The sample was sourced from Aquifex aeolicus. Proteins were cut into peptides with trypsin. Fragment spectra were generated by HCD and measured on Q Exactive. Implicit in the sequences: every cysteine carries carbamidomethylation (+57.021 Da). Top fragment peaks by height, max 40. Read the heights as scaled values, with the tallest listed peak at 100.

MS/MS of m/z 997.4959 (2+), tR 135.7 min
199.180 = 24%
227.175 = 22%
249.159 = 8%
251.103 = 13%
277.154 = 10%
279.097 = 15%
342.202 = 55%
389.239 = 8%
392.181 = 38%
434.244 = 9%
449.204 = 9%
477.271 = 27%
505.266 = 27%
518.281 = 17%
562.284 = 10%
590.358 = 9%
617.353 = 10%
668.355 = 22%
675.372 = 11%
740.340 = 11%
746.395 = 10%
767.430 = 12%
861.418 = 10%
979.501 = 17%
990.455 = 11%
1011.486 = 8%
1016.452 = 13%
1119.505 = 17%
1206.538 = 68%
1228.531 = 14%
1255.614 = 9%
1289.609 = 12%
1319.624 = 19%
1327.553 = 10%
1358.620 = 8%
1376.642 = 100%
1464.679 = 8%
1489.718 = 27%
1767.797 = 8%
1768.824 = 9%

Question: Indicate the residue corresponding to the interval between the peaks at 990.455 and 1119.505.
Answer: Spacing 129.050 -> glutamate (E), residue mass 129.043.

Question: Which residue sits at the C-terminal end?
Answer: Lysine, i.e. K.

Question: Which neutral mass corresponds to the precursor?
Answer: First m/z − 1.00728, then × 2: 1992.977 Da.

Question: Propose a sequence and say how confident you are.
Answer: LLDYLGLSEEDEVEELK
Confidence in the match: 0.99

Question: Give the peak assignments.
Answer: 199.18 = a2, 227.18 = b2, 249.16 = int. YL-CO, 251.10 = int. DY-CO, 277.15 = int. YL, 279.10 = int. DY, 342.20 = b3, 389.24 = y3, 392.18 = int. LDY, 449.20 = int. DYLG, 477.27 = a4, 505.27 = b4, 518.28 = y4, 617.35 = y5, 675.37 = b6, 746.40 = y6, 861.42 = y7, 990.46 = y8, 1119.51 = y9, 1206.54 = y10, 1319.62 = y11, 1358.62 = y12-H2O, 1376.64 = y12, 1489.72 = y13, 1767.80 = y15

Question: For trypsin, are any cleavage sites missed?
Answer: None.

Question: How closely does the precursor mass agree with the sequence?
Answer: With a calculated m/z of 997.4962, the error comes to -0.3 ppm.

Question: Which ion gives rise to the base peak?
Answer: m/z 1376.642 is identified as y12, representing the last 12 residues (GLSEEDEVEELK), charge 1+.